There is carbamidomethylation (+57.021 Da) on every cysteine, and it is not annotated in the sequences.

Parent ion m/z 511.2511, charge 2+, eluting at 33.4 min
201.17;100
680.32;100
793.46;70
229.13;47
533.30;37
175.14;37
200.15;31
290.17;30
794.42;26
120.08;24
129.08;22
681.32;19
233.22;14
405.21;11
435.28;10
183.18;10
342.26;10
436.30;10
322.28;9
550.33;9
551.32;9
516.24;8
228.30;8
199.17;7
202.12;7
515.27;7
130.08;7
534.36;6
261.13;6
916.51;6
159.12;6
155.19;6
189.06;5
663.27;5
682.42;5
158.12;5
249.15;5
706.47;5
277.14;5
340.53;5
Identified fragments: 175.14 -> y1 +R, 290.17 -> y2 +D, 405.21 -> y3 +D, 533.30 -> y4 +Q, 680.32 -> y5 +F, 793.46 -> y6 +L, 229.13 -> b2 +DL, 342.26 -> b3 +L, 158.12 -> y1-17, 515.27 -> y4-18, 516.24 -> y4-17, 663.27 -> y5-17, 201.17 -> a2, 120.08 -> F immonium, 534.36 -> y4 M+1, 681.32 -> y5 M+1, 794.42 -> y6 M+1
Interpretation: DLLFQDDR
Confidence in the match: confident, 99%
PTMs: none
Chemical formula: C44H68N12O16
Error: +0.0 ppm
Matched intensity: 72%
Cleavages seen: 6 of 7
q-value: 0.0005
From protein: ATP-dependent RNA helicase DeaD (deaD, P57453)
Location: 447-454
Measured neutral mass: 1020.488 Da
Order taken from the database: D1-L2

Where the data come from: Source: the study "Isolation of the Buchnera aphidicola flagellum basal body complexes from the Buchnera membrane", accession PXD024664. The analysed material came from Buchnera aphidicola str. APS (Acyrthosiphon pisum). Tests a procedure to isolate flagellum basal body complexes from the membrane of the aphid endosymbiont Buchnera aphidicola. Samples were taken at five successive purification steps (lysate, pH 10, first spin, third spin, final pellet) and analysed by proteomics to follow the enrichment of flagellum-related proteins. Recorded for this sample: strain: APS (symbiont of Acyrthosiphon pisum); material: Buchnera cells isolated from pea aphids; host: Acyrthosiphon pisum line LSR1, 4th instar. The sample was digested using trypsin. Instrument for these spectra: Orbitrap Fusion. Fragment m/z values are accurate only to about 0.5.